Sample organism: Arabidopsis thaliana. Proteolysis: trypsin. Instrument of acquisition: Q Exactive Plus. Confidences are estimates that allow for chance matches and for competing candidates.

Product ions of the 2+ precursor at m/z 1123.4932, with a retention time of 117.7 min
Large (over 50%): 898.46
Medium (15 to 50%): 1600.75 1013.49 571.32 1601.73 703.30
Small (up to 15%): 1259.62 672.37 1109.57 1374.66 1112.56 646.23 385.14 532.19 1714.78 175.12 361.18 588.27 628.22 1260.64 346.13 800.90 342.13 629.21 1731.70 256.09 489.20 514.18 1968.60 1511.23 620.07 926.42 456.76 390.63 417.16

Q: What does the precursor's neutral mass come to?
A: Using (m/z − 1.00728) × 2, the mass is 2244.972 Da.

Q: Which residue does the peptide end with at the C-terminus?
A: Arginine, written R.

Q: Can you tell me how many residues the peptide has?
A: Peptide length = 20 residues.

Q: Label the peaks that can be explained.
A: y1 +R at 175.12; y3 +GE at 361.18; y5 +PL at 571.32; y6 +T at 672.37; y8 +PE at 898.46; y9 +D at 1013.49; y10 +V at 1112.56; y11 +F at 1259.62; y12 +D at 1374.66; y14 +PE at 1600.75; y15 +N at 1714.78; b5 at 532.19; b6 +N at 646.23; b3-18 at 256.09; b4-18 at 385.14; b5-18 at 514.18; b6-18 at 628.22; b6-17 at 629.21; int(PED) at 342.13; int(SEE) at 346.13; int(ASEE) at 417.16; int(PEDF) at 489.20; int(PEDFV) at 588.27; int(PEDFVD) at 703.30

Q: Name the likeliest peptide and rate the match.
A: DASEENPEDFVDPETPLGER - 0.99

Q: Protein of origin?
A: Valine--tRNA ligase, mitochondrial 1 (TWN2, P93736), residues 110 to 129 (other genes whose proteins hold it: 4).

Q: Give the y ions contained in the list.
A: y1, y3, y5, y6, y8, y9, y10, y11, y12, y14 and y15.

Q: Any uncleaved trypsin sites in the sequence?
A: Zero.

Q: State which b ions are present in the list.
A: b5 and b6.